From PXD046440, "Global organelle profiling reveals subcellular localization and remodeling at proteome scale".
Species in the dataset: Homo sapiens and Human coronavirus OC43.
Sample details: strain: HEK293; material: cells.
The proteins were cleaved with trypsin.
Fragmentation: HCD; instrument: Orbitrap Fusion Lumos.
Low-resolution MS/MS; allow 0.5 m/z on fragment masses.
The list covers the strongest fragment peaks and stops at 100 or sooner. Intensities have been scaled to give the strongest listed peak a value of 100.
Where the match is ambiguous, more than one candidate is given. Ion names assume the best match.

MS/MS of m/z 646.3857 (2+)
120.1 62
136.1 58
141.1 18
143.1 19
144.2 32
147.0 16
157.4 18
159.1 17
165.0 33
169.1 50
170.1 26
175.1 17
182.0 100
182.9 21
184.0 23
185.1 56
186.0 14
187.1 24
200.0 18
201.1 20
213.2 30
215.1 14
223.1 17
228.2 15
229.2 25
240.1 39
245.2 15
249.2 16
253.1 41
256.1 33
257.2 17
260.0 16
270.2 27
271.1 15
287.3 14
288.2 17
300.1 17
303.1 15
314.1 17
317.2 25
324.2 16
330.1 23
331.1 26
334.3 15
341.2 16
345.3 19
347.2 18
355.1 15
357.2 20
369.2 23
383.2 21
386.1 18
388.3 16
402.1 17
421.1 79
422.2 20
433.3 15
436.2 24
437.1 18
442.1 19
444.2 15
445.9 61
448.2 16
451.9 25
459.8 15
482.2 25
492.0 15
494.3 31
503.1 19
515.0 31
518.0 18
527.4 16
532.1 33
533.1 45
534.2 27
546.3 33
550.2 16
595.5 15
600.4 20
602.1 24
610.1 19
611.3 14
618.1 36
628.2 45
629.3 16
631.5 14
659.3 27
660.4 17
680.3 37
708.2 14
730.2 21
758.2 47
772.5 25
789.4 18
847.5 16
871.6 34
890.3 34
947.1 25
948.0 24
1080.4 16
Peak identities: 182.0 is y_1 +Y | 253.1 is y_2 +A | 324.2 is y_3 +A | 421.1 is y_4 +P | 213.2 is b_2 +LV | 270.2 is b_3 +G | 383.2 is b_4 +L | 482.2 is b_5 +V | 758.2 is b_7 +YI | 871.6 is b_8 +L | 185.1 is a_2 | 136.1 is imm. Y | 422.2 is y_4 iso1
Interpretation: LVGLVYILPAAY [high]
Mods: none
Elemental formula: C65H102N12O15
Theoretical neutral mass: 1290.7588 Da
Precursor mass error: -1.5 ppm
Cleavages seen: 9 of 11
Protein's organism: Homo sapiens
Observed mass: 1290.757 Da
Cleavage: one end was not made by the enzyme